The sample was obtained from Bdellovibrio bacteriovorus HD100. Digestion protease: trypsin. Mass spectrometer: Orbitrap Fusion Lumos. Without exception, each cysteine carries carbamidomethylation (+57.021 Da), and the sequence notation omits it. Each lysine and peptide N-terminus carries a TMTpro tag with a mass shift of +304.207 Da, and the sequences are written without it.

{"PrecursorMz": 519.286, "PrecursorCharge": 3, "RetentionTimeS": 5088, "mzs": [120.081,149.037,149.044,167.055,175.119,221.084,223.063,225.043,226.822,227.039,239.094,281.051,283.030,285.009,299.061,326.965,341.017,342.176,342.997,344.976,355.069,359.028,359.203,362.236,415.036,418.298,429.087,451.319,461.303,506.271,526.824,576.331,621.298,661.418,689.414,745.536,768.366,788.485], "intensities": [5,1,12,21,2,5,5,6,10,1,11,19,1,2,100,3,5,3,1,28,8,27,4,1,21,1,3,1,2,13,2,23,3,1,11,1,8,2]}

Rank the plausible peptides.
  GVDLVFDFPSR - secure

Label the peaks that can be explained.
b3	576.331
y4	506.271
b4	689.414
y6	768.366
imm F	120.081
y3	359.203
y5	621.298
y3-NH3	342.176
b5	788.485
b2	461.303
y1	175.119
a4	661.418
b1	362.236